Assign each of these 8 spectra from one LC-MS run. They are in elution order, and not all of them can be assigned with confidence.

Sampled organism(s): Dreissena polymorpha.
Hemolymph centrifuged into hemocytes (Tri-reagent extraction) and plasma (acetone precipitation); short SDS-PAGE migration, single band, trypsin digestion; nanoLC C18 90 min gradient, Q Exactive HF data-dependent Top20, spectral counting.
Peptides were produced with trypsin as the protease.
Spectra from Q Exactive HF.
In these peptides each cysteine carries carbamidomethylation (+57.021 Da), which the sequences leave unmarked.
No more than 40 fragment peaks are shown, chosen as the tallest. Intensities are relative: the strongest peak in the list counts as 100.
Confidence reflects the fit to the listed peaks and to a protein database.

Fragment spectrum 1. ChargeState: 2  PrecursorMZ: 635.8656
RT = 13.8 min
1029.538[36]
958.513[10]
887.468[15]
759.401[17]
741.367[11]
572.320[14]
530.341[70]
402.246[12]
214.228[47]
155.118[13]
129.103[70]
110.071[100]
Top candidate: KLAAQNN[Deamidated]GIGRK (0.90)
Mods: deamidation on N7
Bonds covered: 5 of 11
Measured neutral mass: 1269.717 Da
Stretches of unproven order: K1-L2, N6-N7, G8-K12
Peak assignments:
- 530.341: y5
- 759.401: y7
- 887.468: y8
- 958.513: y9
- 1029.538: y10
- 129.103: y1-18

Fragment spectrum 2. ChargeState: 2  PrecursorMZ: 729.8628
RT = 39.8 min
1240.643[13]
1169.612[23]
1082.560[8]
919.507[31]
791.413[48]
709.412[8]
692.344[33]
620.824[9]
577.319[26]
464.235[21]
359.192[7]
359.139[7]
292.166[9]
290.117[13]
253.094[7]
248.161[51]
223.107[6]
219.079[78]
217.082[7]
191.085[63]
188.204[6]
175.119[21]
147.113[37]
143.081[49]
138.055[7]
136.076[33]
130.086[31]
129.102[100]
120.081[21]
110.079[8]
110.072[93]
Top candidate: SMASYKVDISE[Methyl]SK (0.60)
Measured neutral mass: 1457.711 Da
Peak assignments:
- 147.113: y1
- 464.235: y4
- 577.319: y5
- 692.344: y6
- 791.413: y7
- 919.507: y8
- 1082.560: y9
- 1169.612: y10
- 1240.643: y11
- 620.824: y11(2+)
- 219.079: b2
- 290.117: b3
- 129.102: y1-18
- 130.086: y1-17
- 359.192: y3-18
- 359.139: b4-18
- 191.085: a2
- 292.166: internal YK
- 136.076: imm Y

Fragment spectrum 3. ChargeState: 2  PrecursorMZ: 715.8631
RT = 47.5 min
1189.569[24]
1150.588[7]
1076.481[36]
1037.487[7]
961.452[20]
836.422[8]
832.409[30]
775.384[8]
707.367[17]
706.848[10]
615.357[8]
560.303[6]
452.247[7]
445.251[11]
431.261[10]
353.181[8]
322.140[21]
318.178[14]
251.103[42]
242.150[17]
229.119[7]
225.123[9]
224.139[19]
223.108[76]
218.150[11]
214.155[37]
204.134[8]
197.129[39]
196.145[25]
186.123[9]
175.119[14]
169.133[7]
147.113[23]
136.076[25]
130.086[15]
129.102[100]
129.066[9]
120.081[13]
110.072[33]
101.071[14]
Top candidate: QLIDEGCAVNGVR (0.90)
Mods: only the fixed ones
Bonds covered: 8 of 12
Protein's organism: Dreissena polymorpha
Measured neutral mass: 1429.712 Da
Stretches of unproven order: Q1-L2, A8-V9, N10-V12
Peak assignments:
- 175.119: y1
- 445.251: y4
- 615.357: y6
- 775.384: y7
- 832.409: y8
- 961.452: y9
- 1076.481: y10
- 1189.569: y11
- 242.150: b2
- 224.139: b2-18
- 225.123: b2-17
- 452.247: b4-18
- 101.071: a1
- 214.155: a2
- 706.848: precursor-18(2+)

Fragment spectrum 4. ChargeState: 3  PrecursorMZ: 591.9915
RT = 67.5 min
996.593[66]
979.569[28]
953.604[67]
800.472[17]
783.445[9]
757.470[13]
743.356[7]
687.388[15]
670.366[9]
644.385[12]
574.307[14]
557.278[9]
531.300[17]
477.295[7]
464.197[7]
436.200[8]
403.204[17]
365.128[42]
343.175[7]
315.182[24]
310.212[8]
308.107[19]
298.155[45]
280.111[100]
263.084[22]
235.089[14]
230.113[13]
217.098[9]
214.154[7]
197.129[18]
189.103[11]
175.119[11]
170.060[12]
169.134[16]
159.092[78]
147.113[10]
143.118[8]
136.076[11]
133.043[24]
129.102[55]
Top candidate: CFGVWKPVLLK[Carbamyl]NNR (0.90)
Mods: carbamylation on K11
Bonds covered: 9 of 13
Protein's organism: Dreissena polymorpha
Measured neutral mass: 1772.953 Da
Stretches of unproven order: C1-F2, W5-K6, P7-V8
Peak assignments:
- 175.119: y1
- 403.204: y3
- 574.307: y4
- 687.388: y5
- 800.472: y6
- 996.593: y8
- 308.107: b2
- 365.128: b3
- 464.197: b4
- 557.278: y4-17
- 670.366: y5-17
- 783.445: y6-17
- 979.569: y8-17
- 133.043: a1
- 280.111: a2
- 436.200: a4
- 169.134: internal PV-28
- 197.129: internal PV
- 310.212: internal PVL
- 315.182: internal WK
- 343.175: internal GVW
- 159.092: imm W

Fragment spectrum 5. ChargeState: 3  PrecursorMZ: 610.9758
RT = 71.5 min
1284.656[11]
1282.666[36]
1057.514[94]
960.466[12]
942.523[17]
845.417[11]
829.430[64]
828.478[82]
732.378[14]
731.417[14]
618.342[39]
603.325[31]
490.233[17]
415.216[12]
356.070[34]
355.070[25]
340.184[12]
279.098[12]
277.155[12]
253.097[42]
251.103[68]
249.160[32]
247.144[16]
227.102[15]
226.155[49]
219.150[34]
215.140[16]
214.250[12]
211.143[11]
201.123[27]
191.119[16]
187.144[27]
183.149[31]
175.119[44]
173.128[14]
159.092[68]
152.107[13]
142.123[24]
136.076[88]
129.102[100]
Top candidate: LTWM[Oxidation]PKPMPELWER with an M+1 precursor (0.90) / LTW[Oxidation]MPKPMPELWER with an M+1 precursor (0.05)
Localization is not certain.
Mods: oxidation on M4
Bonds covered: 8 of 13
Protein's organism: Dreissena polymorpha
Measured neutral mass: 1829.906 Da (M+1 peak)
Stretches of unproven order: L1-T2, W3-M4, P5-K6, L11-E13
Peak assignments (top candidate):
- 175.119: y1
- 603.325: y4
- 732.378: y5
- 829.430: y6
- 415.216: y6(2+)
- 960.466: y7
- 1057.514: y8
- 1282.666: y10
- 215.140: b2
- 187.144: a2
- 159.092: imm W

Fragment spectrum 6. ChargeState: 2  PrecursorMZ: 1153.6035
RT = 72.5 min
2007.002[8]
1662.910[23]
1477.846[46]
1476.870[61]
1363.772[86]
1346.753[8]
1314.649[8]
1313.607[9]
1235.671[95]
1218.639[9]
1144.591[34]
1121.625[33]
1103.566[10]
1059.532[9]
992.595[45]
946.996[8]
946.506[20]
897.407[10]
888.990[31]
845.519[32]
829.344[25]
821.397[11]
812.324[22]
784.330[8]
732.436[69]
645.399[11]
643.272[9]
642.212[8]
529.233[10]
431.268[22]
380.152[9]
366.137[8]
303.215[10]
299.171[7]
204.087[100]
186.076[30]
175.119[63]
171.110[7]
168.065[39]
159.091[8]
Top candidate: AVQDDNWLKNEFISTIQKR with an M+1 precursor (0.99)
Mods: none
Bonds covered: 16 of 18
Measured neutral mass: 2305.192 Da (M+1 peak)
Stretches of unproven order: A1-V2, T15-I16
Peak assignments:
- 175.119: y1
- 303.215: y2
- 431.268: y3
- 645.399: y5
- 732.436: y6
- 845.519: y7
- 992.595: y8
- 1121.625: y9
- 1235.671: y10
- 1363.772: y11
- 1476.870: y12
- 1662.910: y13
- 888.990: y14(2+)
- 946.506: y15(2+)
- 2007.002: y16
- 171.110: b2
- 299.171: b3
- 529.233: b5
- 643.272: b6
- 829.344: b7
- 1313.607: b11
- 1218.639: y10-17
- 1346.753: y11-17
- 1059.532: y17-17(2+)
- 812.324: b7-17
- 1144.591: precursor-17(2+)
- 159.091: imm W

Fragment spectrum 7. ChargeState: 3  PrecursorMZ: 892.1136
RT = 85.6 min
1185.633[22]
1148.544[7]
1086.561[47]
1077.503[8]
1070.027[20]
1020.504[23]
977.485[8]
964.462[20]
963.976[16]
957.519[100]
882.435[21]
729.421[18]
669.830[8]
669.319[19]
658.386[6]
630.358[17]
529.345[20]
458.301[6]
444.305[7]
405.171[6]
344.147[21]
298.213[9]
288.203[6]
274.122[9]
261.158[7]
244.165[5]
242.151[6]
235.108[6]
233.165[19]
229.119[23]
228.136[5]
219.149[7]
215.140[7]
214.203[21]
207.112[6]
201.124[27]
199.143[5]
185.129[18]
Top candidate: LALADAGDSVEDANFVEPMAEAGLLR (0.90)
Mods: none
Bonds covered: 9 of 25
Protein's organism: Dreissena polymorpha
Measured neutral mass: 2673.319 Da
Stretches of unproven order: L1-A2, A4-F15, P18-M19, A22-L24, L25-R26
Peak assignments:
- 288.203: y2
- 529.345: y5
- 658.386: y6
- 729.421: y7
- 957.519: y9
- 1086.561: y10
- 1185.633: y11
- 185.129: b2
- 298.213: b3
- 201.124: internal VE-28
- 229.119: internal VE
- 242.151: internal AGL
- 344.147: internal VED

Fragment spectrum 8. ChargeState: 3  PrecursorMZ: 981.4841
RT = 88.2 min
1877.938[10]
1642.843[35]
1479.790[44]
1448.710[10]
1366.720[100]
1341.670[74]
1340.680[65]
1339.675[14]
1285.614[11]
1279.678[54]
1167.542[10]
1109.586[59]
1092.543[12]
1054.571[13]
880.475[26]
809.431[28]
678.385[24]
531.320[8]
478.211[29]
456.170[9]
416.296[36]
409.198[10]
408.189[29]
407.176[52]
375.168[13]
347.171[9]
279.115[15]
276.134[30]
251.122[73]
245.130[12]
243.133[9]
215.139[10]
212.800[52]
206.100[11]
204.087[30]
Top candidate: MFQALEENTSFYLSGIQTAMFDLKR with an M+2 precursor (0.98)
Mods: none
Bonds covered: 13 of 24
Measured neutral mass: 2941.430 Da (M+2 peak)
Stretches of unproven order: M1-F2, L5-F11, G15-I16, Q17-T18, L23-R25
Peak assignments:
- 416.296: y3
- 531.320: y4
- 678.385: y5
- 809.431: y6
- 880.475: y7
- 1109.586: y9
- 1279.678: y11
- 1366.720: y12
- 1479.790: y13
- 1642.843: y14
- 279.115: b2
- 407.176: b3
- 478.211: b4
- 1092.543: y9-17
- 251.122: a2
- 215.139: internal LE-28
- 243.133: internal LE
- 276.134: internal FQ
- 347.171: internal FQA